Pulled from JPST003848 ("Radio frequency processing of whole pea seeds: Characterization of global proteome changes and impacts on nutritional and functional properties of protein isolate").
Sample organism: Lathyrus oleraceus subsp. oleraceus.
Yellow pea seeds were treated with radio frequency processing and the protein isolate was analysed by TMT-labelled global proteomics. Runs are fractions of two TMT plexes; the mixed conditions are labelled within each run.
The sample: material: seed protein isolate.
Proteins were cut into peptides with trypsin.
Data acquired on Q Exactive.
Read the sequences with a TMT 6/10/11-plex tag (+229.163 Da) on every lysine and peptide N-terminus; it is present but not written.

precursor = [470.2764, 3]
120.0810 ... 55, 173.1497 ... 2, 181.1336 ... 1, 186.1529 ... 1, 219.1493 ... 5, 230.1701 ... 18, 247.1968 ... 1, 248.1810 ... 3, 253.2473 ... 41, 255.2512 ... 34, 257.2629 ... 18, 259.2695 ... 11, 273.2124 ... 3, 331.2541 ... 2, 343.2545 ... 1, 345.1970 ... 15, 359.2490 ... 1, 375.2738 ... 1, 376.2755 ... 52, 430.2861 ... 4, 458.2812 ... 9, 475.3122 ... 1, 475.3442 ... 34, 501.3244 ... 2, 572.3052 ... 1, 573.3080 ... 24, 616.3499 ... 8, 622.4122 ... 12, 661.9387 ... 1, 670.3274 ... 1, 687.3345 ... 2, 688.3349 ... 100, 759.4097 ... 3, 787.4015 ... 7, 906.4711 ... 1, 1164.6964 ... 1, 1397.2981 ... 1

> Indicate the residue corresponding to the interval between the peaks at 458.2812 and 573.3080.
The residue mass of aspartate (D) is 115.0269, which matches the gap of 115.0268.

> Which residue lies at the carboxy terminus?
Lysine (K).

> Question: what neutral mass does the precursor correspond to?
The neutral mass is 1407.807 Da, from (m/z − 1.00728) × 3.

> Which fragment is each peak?
688.3349: b4; 120.0810: immonium F; 376.2755: y1; 475.3442: y2; 573.3080: b3; 230.1701: cleaved tag; 345.1970: b1; 622.4122: y3; 458.2812: b2; 787.4015: b5; 430.2861: a2; 759.4097: a5; 359.2490: y1-NH3; 670.3274: b4-H2O

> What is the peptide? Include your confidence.
1. DLDDVFVK (0.99)

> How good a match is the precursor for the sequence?
The theoretical m/z is 470.2745, which gives an error of +4.1 ppm.

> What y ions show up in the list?
y1, y2 and y3.